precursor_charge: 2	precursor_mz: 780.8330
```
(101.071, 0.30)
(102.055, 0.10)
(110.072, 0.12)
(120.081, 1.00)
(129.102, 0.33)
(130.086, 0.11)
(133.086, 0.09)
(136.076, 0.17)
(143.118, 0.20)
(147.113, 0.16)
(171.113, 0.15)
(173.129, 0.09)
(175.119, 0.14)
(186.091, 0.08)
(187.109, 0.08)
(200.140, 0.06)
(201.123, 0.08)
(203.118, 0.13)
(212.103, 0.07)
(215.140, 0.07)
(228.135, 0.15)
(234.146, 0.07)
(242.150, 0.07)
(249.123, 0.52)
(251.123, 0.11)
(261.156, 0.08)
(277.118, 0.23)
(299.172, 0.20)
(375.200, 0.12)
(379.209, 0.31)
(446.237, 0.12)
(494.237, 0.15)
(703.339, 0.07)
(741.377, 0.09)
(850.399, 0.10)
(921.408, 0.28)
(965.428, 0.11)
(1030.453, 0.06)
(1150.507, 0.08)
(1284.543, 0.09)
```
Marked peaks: imm(F) (120.081), a2 (249.123), y1-H2O (129.102), imm(Q) (101.071), b2 (277.118), y1 (147.113), y4 (446.237), y3 (375.200), y8 (965.428), y1-NH3 (130.086), y7 (850.399), imm(E) (102.055), y11 (1284.543), y2 (261.156), y6 (703.339)
Interpretation: FEGDFDFEQANNK - confident
Explained intensity: 53%
From protein: Trailer hitch, isoform H (tral, M9PF20)
Position in protein: 407-419

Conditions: Source species: Drosophila melanogaster. The protease here was trypsin. Spectra were acquired by HCD fragmentation; the instrument was Q Exactive.